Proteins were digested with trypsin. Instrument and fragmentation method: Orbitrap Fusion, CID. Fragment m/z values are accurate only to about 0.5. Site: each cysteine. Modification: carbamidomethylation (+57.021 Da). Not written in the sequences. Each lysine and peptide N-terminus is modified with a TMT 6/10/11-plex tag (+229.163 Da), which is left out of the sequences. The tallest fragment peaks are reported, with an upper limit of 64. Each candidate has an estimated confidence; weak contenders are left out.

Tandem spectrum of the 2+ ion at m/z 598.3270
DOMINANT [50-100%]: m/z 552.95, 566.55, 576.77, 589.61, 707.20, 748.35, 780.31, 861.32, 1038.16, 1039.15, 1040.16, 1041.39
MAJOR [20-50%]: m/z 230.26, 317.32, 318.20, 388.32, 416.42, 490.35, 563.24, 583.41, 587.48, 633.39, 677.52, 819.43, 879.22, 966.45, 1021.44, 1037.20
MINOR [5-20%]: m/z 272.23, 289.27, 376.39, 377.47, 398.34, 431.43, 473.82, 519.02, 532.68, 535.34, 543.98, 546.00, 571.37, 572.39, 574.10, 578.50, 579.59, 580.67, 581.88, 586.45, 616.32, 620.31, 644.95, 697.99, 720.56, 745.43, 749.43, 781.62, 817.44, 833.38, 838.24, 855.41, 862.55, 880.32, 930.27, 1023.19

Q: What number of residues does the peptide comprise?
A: The peptide has 9 residues.

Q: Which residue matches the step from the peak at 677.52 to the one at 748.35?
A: Gap: 70.83 | Match: alanine (A) | Residue mass: 71.04

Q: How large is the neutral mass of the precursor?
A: Subtract 1.00728 from the m/z and multiply the result by 2: 1194.639 Da.

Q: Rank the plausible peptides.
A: {"SVFGGAICR": "99%"}

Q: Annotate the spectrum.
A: 289.27 (a1), 317.32 (b1 or y6++), 388.32 (a2), 398.34 (b2-H2O), 416.42 (b2), 519.02 (y4), 535.34 (a3), 563.24 (b3), 589.61 (parent-H2O++), 616.32 (y6-NH3), 620.31 (b4), 633.39 (y6), 677.52 (b5), 748.35 (b6), 749.43 (b6 iso1), 780.31 (y7), 861.32 (b7), 879.22 (y8), 880.32 (y8 iso1), 1021.44 (b8)